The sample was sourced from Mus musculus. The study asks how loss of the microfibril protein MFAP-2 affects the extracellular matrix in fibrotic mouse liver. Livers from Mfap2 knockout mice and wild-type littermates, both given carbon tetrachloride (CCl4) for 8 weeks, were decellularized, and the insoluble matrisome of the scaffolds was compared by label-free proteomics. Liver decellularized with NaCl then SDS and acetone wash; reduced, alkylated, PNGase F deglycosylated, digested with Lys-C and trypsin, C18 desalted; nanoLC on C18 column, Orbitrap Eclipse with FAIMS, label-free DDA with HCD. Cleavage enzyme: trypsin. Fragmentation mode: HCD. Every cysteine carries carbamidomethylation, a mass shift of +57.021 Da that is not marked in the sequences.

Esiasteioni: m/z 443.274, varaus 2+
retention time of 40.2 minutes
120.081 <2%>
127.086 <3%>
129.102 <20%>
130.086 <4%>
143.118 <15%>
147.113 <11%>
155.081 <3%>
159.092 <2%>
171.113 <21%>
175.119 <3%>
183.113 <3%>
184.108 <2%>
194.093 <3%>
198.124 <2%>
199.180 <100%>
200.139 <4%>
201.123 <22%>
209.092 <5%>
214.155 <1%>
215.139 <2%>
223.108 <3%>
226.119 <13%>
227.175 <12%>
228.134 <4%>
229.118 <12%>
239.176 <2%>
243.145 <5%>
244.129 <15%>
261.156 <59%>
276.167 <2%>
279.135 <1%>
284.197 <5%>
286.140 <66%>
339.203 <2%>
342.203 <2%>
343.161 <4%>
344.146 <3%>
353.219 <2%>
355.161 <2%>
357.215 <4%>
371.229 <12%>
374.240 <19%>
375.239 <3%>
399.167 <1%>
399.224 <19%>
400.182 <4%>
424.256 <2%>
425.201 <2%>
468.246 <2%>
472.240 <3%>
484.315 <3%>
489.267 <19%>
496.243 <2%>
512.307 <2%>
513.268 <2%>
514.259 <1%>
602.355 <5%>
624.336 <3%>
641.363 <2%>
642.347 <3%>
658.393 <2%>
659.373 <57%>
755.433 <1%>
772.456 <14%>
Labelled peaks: y1 = 147.11 | y2 = 261.16 | y3 = 374.24 | y4 = 489.27 | y5 = 602.36 | y6 = 659.37 | y7 = 772.46 | b2 = 227.18 | b3 = 284.20 | b5 = 512.31 | y1-H2O = 129.10 | y1-NH3 = 130.09 | y2-H2O = 243.15 | y2-NH3 = 244.13 | y3-NH3 = 357.22 | y4-NH3 = 472.24 | y6-H2O = 641.36 | y6-NH3 = 642.35 | y7-NH3 = 755.43 | a2 = 199.18 | a5 = 484.32 | internal IG-CO = 143.12 | internal IG = 171.11 | internal IN-CO = 200.14 | internal ID-CO = 201.12 | internal IN = 228.13 | internal ID = 229.12 | internal GID = 286.14 | internal IDI = 342.20 | internal DIN = 343.16 | internal IGID = 399.22
Interpretation: IIGIDINK, very high
Matched intensity: 85% | Bonds covered: 7 of 7 | Observed mass: 884.533 Da